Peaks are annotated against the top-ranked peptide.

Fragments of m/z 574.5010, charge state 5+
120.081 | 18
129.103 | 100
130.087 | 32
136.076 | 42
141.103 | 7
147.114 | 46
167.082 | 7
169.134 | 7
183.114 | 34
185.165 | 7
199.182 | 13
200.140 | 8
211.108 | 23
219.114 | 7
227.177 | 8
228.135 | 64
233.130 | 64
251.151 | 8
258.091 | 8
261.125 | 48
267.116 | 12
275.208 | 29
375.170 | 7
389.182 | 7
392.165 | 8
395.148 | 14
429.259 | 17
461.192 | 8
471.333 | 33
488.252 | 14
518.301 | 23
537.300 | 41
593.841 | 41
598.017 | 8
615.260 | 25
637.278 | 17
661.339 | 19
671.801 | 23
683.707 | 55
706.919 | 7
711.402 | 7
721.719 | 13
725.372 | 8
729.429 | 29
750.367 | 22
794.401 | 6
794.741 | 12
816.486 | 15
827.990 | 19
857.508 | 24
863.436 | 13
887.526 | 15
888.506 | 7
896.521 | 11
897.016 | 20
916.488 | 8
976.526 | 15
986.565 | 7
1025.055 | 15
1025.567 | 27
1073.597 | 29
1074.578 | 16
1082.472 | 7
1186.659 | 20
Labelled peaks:
- y1-18, 129.10
- int PY-28, 233.13
- b2, 228.14
- y17^3, 683.71
- int PY, 261.13
- y1, 147.11
- immonium Y, 136.08
- y9^2, 537.30
- y10^2, 593.84
- y4, 471.33
- y1-17, 130.09
- y9, 1073.60
- y2, 275.21
- y7, 857.51
- b2-17, 211.11
- int PC[Carbamidomethyl]HIEL, 750.37
- y10, 1186.66
- y15^2 M+1, 897.02
- y14^2, 827.99
- y7^2, 429.26
- int PC[Carbamidomethyl]HIE, 637.28
- y16^2, 976.53
- y17^2, 1025.06
- y15-18^2, 887.53
- b4, 488.25
- int PC[Carbamidomethyl]H, 395.15
- int LI-28, 199.18
- y18^3, 721.72
- y20^3 M+1, 794.74
- y15^2, 896.52
- int LI, 227.18
- y15^3, 598.02
- a2, 200.14
- int HI, 251.15
- int PC[Carbamidomethyl], 258.09
- int PYM, 392.17
- int NPY, 375.17
- y6-18, 711.40
- y8, 986.57
- y12^2, 706.92
- y20^3, 794.40
Peptide: INPYMSNPC[Carbamidomethyl]HIELILSEKEEPVKK
Match confidence: 99%
Mods: carbamidomethylation on C9 | Calculated monoisotopic mass: 2867.4561 Da | Error: +4.3 ppm | Backbone bonds with an ion: 15 of 23 | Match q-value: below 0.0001 | Measured neutral mass: 2867.469 Da

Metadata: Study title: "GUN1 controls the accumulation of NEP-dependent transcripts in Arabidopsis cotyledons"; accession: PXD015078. The sample comes from Arabidopsis thaliana. Sample details: strain: Col-0; genotype: wild type; material: seedlings (cotyledons); treatment: none (no lincomycin); time: 6 days after sowing; extract: soluble protein fraction. The proteins had been digested by trypsin. Measured on Q Exactive.